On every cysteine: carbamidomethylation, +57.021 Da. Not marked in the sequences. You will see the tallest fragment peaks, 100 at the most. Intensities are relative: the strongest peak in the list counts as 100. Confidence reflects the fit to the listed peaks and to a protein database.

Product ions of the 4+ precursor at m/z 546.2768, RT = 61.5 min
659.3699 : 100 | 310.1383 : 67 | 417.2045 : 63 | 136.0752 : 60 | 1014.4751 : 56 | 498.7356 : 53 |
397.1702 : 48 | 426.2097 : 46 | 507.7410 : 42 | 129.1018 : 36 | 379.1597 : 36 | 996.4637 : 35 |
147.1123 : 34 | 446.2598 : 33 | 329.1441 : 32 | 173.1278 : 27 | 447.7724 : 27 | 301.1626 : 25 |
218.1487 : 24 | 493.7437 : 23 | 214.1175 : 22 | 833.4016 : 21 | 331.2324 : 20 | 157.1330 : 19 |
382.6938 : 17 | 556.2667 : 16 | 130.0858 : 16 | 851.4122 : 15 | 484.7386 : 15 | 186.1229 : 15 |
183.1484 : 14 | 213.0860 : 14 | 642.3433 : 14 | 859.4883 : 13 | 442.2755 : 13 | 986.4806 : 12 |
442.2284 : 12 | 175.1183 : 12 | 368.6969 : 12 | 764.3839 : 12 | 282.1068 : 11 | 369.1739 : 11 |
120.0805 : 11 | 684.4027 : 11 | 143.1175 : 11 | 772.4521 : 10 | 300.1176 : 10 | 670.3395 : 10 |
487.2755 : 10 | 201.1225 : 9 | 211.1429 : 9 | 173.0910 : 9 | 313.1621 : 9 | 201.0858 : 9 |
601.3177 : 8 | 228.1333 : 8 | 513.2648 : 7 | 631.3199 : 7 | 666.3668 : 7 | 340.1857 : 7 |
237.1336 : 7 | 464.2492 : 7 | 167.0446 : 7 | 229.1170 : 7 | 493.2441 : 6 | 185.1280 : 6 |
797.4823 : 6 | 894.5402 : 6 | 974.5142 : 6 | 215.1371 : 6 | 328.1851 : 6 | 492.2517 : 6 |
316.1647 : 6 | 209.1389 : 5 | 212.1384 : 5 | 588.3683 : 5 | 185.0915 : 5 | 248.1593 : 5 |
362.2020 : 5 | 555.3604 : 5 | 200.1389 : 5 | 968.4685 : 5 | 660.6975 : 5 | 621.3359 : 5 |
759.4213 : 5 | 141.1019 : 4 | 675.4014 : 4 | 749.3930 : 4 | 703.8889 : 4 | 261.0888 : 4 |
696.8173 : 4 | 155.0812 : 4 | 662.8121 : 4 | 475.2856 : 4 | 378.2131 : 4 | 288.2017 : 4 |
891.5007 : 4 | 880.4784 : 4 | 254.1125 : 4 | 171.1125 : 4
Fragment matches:
- y1 +K, 147.1123
- y2 +A, 218.1487
- y3 +L, 331.2324
- y4 +D, 446.2598
- y6 +NV, 659.3699
- y7 +I, 772.4521
- y8 +S, 859.4883
- y9 +D, 974.5142
- b2 +HV, 237.1336
- b4 +LH, 487.2755
- b5 +N, 601.3177
- b5++, 301.1626
- b6 +Y, 764.3839
- b6++, 382.6938
- b7 +S, 851.4122
- b7++, 426.2097
- b8 +Y, 1014.4751
- b8++, 507.7410
- b9++ +P, 556.2667
- y1-H2O, 129.1018
- y1-NH3, 130.0858
- y2-H2O, 200.1389
- y2-NH3, 201.1225
- y6-NH3, 642.3433
- y7-NH3++, 378.2131
- b7-H2O, 833.4016
- b7-H2O++, 417.2045
- b8-H2O, 996.4637
- b8-H2O++, 498.7356
- b12-H2O++, 696.8173
- a2, 209.1389
- a8, 986.4806
- LA-CO internal, 157.1330
- PD-CO internal, 185.0915
- LA internal, 185.1280
- NV-CO internal, 186.1229
- PD internal, 213.0860
- NV internal, 214.1175
- IN internal, 228.1333
- DL internal, 229.1170
- PDS-H2O internal, 282.1068
- PDS internal, 300.1176
- PPD internal, 310.1383
- VDL internal, 328.1851
- NVD internal, 329.1441
- PPDS internal, 397.1702
- INVD internal, 442.2284
- immonium Y, 136.0752
Ranking:
1. HVLHNYSYPPDSINVDLAK (prob. 99%)
Mods: none
Theoretical neutral mass: 2181.0855 Da
Precursor mass error: -3.4 ppm
Explained intensity: 71%
Backbone bonds with an ion: 15 of 18
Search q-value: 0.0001
Species: Mus musculus
Observed mass: 2181.078 Da

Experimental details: Taxon: Mus musculus. Sample conditions: strain: C57BL/6J; material: quadriceps muscle; extract: multiplexed kinase inhibitor bead enrichment. Digestion was done with trypsin. Spectra from Q Exactive HF, fragmentation method HCD.